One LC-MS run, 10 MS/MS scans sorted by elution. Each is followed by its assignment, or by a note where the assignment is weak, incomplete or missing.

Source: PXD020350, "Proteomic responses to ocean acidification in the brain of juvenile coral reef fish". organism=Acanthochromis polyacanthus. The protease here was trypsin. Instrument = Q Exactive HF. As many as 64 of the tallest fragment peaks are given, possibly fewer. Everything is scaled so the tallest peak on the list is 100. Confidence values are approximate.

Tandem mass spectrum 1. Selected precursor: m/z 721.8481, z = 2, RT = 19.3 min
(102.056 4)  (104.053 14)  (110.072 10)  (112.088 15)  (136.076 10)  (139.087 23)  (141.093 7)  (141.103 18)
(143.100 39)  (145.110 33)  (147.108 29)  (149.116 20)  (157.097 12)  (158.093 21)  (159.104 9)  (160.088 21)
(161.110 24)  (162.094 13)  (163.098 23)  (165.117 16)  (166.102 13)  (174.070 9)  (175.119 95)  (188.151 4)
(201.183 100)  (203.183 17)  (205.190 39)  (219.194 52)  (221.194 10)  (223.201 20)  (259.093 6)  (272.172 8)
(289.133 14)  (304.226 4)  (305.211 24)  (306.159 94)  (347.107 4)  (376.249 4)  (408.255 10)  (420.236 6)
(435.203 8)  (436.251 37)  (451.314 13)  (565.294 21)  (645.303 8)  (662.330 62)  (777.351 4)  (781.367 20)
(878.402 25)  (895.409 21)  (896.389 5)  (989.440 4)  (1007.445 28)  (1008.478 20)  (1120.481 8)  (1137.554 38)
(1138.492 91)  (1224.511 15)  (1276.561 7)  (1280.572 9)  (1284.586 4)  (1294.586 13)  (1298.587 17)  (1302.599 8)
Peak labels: 175.119 -> y1, 306.159 -> y2, 662.330 -> y5, 1137.554 -> b7, 436.251 -> b1, 1007.445 -> y8, 878.402 -> y7, 305.211 -> cleaved tag, 158.093 -> y1-NH3, 895.409 -> b5, 565.294 -> b2, 781.367 -> b4, 112.088 -> R-NH3 immonium, 104.053 -> M immonium, 289.133 -> y2-NH3, 408.255 -> a1, 435.203 -> y3, 645.303 -> y5-NH3, 777.351 -> y6, 989.440 -> y8-H2O, 102.056 -> E immonium
First choice: [+304.2054]-METDNLEMR (prob. 0.99)
Chemical formula: C51[13C]7H99N16[15N]O21S2

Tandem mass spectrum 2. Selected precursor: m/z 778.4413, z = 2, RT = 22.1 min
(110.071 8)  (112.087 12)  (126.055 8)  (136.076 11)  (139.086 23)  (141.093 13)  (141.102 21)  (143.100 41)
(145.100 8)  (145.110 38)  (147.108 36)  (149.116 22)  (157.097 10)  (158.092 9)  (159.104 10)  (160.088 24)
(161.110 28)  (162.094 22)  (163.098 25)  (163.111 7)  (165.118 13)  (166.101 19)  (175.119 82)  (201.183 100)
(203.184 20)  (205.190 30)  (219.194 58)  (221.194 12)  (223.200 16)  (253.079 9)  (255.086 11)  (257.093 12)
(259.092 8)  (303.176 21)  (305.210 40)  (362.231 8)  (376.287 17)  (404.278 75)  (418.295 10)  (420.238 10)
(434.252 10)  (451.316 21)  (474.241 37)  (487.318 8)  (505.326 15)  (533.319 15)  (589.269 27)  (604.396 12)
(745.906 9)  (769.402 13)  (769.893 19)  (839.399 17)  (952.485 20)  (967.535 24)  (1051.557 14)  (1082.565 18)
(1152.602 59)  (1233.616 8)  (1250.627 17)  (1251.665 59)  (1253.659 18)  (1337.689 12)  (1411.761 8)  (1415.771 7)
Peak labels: 175.119 -> y1, 404.278 -> b1, 1152.602 -> y10, 305.210 -> cleaved tag, 952.485 -> y8, 839.399 -> y7, 376.287 -> a1, 505.326 -> b2, 1051.557 -> y9, 112.087 -> R-NH3 immonium, 604.396 -> b3, 136.076 -> Y immonium, 158.092 -> y1-NH3, 487.318 -> b2-H2O
First choice: [+304.2054]-VTVLSSQYQAR (prob. 0.99)
Chemical formula: C61[13C]7H114N19[15N]O21

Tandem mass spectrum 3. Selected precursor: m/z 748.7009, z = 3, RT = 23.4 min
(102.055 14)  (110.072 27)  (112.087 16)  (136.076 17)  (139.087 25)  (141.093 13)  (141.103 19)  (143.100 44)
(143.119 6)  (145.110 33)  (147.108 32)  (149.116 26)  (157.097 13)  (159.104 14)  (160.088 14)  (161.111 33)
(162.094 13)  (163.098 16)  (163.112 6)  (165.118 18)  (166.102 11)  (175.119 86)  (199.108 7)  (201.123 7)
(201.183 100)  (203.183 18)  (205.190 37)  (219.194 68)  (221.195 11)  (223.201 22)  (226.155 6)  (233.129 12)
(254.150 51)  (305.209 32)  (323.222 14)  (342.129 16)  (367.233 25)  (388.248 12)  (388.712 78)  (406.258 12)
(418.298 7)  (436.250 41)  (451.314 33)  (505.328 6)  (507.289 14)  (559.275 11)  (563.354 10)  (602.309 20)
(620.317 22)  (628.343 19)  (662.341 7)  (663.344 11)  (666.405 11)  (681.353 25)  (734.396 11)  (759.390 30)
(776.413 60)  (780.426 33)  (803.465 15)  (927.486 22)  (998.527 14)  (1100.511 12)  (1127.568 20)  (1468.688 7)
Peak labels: 175.119 -> y1, 388.712 -> y6++, 776.413 -> y6, 436.250 -> b1, 780.426 -> b5, 759.390 -> y6-NH3, 681.353 -> b4, 927.486 -> b6, 1127.568 -> b8, 136.076 -> Y immonium, 342.129 -> internal-PED, 112.087 -> R-NH3 immonium, 507.289 -> b2, 998.527 -> b7, 102.055 -> E immonium, 1100.511 -> y9-NH3, 559.275 -> y9++, 663.344 -> b4-H2O, 1468.688 -> b11, 662.341 -> y5-NH3
First choice: [+304.2054]-MASSVFAEPEDPYANRR (prob. 0.99)
Chemical formula: C90[13C]7H150N27[15N]O31S
Taxon: Acanthochromis polyacanthus

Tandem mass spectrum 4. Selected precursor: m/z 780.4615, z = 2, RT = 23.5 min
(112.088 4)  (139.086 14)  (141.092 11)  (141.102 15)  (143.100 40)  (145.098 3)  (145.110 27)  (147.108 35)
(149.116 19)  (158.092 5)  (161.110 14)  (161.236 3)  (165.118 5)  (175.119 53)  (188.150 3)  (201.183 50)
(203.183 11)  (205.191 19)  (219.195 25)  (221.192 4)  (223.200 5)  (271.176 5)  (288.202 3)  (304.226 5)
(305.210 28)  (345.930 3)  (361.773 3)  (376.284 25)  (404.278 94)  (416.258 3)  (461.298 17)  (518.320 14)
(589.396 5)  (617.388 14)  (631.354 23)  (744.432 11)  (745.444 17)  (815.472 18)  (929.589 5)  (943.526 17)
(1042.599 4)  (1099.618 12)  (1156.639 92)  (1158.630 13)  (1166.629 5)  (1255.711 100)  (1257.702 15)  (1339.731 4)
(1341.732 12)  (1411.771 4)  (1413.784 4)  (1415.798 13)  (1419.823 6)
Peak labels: 1255.711 -> b12-NH3, 404.278 -> b1, 1156.639 -> y13, 175.119 -> y1, 305.210 -> cleaved tag, 376.284 -> a1, 631.354 -> y7, 815.472 -> y9, 745.444 -> b5, 461.298 -> b2, 943.526 -> y10, 617.388 -> b4, 518.320 -> b3, 1099.618 -> y12, 744.432 -> y8, 589.396 -> a4, 271.176 -> y2-NH3, 158.092 -> y1-NH3, 1042.599 -> y11, 112.088 -> R-NH3 immonium, 416.258 -> y4, 288.202 -> y2
First choice: [+304.2054]-VGGVQALGGTGALR (prob. 0.99)
Chemical formula: C60[13C]7H118N21[15N]O20
Taxon: Acanthochromis polyacanthus

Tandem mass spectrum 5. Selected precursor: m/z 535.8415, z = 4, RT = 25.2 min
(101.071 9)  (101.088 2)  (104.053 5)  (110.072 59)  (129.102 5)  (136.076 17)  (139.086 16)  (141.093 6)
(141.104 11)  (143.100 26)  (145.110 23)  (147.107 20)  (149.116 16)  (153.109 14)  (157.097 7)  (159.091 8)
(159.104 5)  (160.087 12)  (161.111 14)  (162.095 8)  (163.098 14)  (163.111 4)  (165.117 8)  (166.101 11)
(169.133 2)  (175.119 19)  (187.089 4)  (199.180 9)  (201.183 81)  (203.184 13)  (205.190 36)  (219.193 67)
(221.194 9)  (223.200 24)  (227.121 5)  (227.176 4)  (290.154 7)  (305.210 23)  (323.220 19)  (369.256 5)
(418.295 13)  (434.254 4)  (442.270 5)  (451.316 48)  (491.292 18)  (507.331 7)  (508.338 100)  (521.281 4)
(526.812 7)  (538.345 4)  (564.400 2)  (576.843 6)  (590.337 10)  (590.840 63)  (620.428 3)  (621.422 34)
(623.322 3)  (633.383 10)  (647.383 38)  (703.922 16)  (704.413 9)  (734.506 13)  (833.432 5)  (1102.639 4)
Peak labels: 508.338 -> y2, 590.840 -> b5++, 451.316 -> y1, 647.383 -> b6++, 621.422 -> y3, 305.210 -> cleaved tag, 491.292 -> b3++, 703.922 -> b7++, 734.506 -> y4, 101.071 -> Q immonium, 526.812 -> b4++, 369.256 -> b1++
First choice: [+304.2054]-K[+304.2054]EDAQLLILGK[+304.2054] (prob. 0.99)
Chemical formula: C76[13C]21H170N23[15N]3O26
Taxon: Acanthochromis polyacanthus

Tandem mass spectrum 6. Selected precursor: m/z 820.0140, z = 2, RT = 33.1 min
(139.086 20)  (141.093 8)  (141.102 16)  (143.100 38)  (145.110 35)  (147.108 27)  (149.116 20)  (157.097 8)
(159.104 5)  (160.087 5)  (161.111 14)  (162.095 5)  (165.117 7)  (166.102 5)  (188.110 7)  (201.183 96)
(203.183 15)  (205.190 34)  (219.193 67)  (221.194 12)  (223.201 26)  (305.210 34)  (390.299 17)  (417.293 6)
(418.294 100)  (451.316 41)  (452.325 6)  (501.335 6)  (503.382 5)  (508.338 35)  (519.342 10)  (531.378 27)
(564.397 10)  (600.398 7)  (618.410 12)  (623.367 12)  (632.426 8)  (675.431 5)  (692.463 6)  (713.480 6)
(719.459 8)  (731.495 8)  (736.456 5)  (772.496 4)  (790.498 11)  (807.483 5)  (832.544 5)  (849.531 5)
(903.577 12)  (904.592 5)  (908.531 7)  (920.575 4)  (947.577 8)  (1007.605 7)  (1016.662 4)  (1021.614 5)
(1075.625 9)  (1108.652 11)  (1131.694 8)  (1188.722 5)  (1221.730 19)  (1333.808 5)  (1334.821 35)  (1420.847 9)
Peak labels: 418.294 -> b1, 451.316 -> y1, 508.338 -> y2, 305.210 -> cleaved tag, 1221.730 -> y9, 390.299 -> a1, 903.577 -> b6, 623.367 -> y3, 790.498 -> b5, 519.342 -> b2, 632.426 -> b3, 1131.694 -> b8, 719.459 -> b4, 1007.605 -> y7, 501.335 -> b2-H2O, 736.456 -> y4, 1188.722 -> b9, 849.531 -> y5, 920.575 -> y6, 1016.662 -> b7
First choice: [+304.2054]-LTLSALLDGK[+304.2054] (prob. 0.70); [+304.2054]-LTLSALIDGK[+304.2054] (prob. 0.30)

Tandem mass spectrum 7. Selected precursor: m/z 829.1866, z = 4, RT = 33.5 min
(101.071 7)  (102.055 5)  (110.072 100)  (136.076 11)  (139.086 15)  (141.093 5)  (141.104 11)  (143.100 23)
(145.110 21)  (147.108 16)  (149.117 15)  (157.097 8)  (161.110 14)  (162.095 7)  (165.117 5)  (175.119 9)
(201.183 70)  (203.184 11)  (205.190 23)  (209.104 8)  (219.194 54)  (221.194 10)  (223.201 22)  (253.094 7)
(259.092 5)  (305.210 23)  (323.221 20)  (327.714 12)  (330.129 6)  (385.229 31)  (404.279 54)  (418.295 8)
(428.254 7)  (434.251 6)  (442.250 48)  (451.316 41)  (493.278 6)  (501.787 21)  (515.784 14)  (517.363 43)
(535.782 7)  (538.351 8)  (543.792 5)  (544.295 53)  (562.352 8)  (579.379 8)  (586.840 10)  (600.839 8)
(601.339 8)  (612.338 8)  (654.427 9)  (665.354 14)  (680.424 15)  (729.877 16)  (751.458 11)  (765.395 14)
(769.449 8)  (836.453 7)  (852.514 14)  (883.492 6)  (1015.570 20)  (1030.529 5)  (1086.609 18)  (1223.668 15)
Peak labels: 110.072 -> H immonium, 404.279 -> b1, 544.295 -> b7++, 442.250 -> b5++, 517.363 -> b2, 451.316 -> y1, 385.229 -> b4++, 305.210 -> cleaved tag, 1015.570 -> y6, 1086.609 -> y7, 729.877 -> b10++, 1223.668 -> y8, 680.424 -> y3, 852.514 -> y5, 765.395 -> b11++, 665.354 -> b9++, 515.784 -> b6++, 327.714 -> b3++, 751.458 -> y4, 136.076 -> Y immonium, 654.427 -> b3, 209.104 -> internal-HA, 579.379 -> y2, 601.339 -> b8++ 13C, 769.449 -> b4, 562.352 -> y2-NH3, 600.839 -> b8++, 612.338 -> y8++, 535.782 -> b7-NH3++, 101.071 -> Q immonium, 253.094 -> internal-HD, 330.129 -> internal-EEA, 883.492 -> b5, 259.092 -> internal-EE, 102.055 -> E immonium
First choice: [+304.2054]-VIHDNFGIEEALM[+15.9949]TTVHAYTATQK[+304.2054] (prob. 0.99)
Chemical formula: C133[13C]14H233N37[15N]2O45S

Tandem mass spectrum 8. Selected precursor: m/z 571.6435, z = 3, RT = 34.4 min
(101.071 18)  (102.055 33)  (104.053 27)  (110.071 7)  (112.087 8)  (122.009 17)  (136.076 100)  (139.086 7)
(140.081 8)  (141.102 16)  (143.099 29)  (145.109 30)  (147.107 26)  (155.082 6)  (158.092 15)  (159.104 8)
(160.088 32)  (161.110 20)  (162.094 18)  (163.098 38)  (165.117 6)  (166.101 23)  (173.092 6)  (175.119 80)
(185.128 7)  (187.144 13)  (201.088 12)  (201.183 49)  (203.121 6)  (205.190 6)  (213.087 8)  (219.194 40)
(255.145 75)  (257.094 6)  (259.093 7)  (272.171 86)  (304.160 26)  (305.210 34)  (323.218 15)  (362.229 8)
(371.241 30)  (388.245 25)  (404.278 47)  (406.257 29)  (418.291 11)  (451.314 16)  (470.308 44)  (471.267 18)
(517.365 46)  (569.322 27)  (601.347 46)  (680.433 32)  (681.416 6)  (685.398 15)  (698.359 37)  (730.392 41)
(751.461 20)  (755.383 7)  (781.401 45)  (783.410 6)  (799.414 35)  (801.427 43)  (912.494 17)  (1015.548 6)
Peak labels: 136.076 -> Y immonium, 272.171 -> y2, 175.119 -> y1, 255.145 -> y2-NH3, 601.347 -> y5, 781.401 -> b4-H2O, 470.308 -> y4, 801.427 -> y7, 730.392 -> y6, 698.359 -> b3, 799.414 -> b4, 305.210 -> cleaved tag, 102.055 -> E immonium, 371.241 -> y3, 406.257 -> b1, 569.322 -> b2, 104.053 -> M immonium, 912.494 -> b5, 158.092 -> y1-NH3, 201.088 -> internal-AE, 112.087 -> R-NH3 immonium, 185.128 -> internal-LA, 173.092 -> internal-AE-CO, 1015.548 -> y9, 783.410 -> y7-H2O
First choice: [+304.2054]-TYETLAEMVVPR (prob. 0.99)
Chemical formula: C69[13C]7H125N18[15N]O23S

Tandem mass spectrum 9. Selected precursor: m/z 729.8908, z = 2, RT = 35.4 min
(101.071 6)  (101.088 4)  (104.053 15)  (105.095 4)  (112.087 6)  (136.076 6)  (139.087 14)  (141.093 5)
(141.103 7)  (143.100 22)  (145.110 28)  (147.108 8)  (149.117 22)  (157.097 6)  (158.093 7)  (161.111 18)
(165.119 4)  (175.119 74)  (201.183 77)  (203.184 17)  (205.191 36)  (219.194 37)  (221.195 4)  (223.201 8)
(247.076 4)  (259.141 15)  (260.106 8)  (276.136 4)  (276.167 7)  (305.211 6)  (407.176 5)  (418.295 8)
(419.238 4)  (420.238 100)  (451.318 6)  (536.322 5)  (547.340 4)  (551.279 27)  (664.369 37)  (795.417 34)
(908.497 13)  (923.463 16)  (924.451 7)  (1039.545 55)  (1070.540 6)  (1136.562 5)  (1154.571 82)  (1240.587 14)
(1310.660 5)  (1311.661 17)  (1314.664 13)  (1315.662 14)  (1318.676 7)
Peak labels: 420.238 -> b1, 175.119 -> y1, 1039.545 -> y8, 664.369 -> b3, 795.417 -> b4, 551.279 -> b2, 923.463 -> b5, 104.053 -> M immonium, 259.141 -> y2-NH3, 908.497 -> y7, 260.106 -> internal-MQ, 276.167 -> y2, 158.093 -> y1-NH3, 112.087 -> R-NH3 immonium, 101.071 -> Q immonium, 305.211 -> cleaved tag, 1070.540 -> b6, 407.176 -> internal-MQF, 536.322 -> y4, 276.136 -> internal-QF
First choice: [+304.2054]-DMIMQFITR (prob. 0.99)
Chemical formula: C57[13C]7H107N16[15N]O17S2

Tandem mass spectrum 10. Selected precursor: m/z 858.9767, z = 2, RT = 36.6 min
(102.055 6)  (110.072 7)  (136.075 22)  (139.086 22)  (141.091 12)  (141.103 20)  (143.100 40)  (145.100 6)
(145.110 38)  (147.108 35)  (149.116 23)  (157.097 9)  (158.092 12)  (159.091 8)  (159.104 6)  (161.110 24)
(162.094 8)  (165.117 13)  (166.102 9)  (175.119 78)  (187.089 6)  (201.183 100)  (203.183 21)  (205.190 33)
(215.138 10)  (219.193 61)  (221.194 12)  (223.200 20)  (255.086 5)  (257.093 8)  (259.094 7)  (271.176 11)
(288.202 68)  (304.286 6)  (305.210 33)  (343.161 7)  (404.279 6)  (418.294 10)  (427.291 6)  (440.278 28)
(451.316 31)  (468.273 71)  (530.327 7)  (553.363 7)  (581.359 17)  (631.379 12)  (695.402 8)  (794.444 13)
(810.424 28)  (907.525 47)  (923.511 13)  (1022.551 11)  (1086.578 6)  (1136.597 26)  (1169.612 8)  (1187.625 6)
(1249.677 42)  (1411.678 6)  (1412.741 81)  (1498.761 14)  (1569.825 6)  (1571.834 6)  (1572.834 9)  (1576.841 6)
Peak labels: 175.119 -> y1, 468.273 -> b1, 288.202 -> y2, 907.525 -> y7, 1249.677 -> y10, 305.210 -> cleaved tag, 810.424 -> b4, 440.278 -> a1, 1136.597 -> y9, 136.075 -> Y immonium, 581.359 -> b2, 923.511 -> b5, 794.444 -> y6, 631.379 -> y5, 158.092 -> y1-NH3, 271.176 -> y2-NH3, 1022.551 -> y8, 215.138 -> internal-TL, 695.402 -> b3, 1169.612 -> b7-H2O, 343.161 -> internal-LND, 530.327 -> y4, 553.363 -> a2, 1086.578 -> b6, 102.055 -> E immonium, 1187.625 -> b7
First choice: [+304.2054]-YLNDLYTLELR (prob. 0.99)
Chemical formula: C72[13C]7H125N18[15N]O23